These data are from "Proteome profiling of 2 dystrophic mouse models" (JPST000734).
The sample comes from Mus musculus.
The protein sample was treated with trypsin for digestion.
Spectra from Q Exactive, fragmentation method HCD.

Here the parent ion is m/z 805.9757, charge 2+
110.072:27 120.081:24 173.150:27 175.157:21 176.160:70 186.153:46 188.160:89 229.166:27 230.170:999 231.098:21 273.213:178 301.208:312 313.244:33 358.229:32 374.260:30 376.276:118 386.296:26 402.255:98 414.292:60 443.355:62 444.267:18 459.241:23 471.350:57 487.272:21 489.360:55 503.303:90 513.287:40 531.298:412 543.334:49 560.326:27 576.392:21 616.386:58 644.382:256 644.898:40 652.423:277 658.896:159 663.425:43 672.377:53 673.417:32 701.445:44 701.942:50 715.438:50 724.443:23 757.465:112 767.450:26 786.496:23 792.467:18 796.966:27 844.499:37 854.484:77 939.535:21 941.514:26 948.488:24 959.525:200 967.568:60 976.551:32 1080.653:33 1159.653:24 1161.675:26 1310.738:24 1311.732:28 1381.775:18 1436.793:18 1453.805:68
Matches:
1) [+229.1629]-ATEILSDK[+229.1629]IY	almost certain
Matched intensity: 74%; Bond coverage: 9 of 9; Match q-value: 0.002; Source protein: Nebulin (Neb, A0A571BF58); Protein positions: 2919-2928; Organism: Mus musculus; Termini: one end was not made by the enzyme; Stretches of unproven order: none
Peak assignments: [(230.170, "tag ion"), (231.098, "int(TE)"), (273.213, "a1"), (301.208, "b1"), (374.260, "a2"), (402.255, "b2"), (443.355, "int(K[+229.1629]I-CO)"), (471.350, "int(K[+229.1629]I)"), (503.303, "a3"), (513.287, "b3-H2O"), (531.298, "b3"), (560.326, "int(SDK[+229.1629])"), (616.386, "a4"), (644.382, "b4"), (652.423, "y3"), (658.896, "b8++"), (715.438, "b9++"), (757.465, "b5"), (767.450, "y4"), (796.966, "precursor-H2O++"), (844.499, "b6"), (854.484, "y5"), (941.514, "b7-H2O"), (959.525, "b7"), (967.568, "y6"), (1080.653, "y7"), (1310.738, "y9"), (1311.732, "y9 isotope")]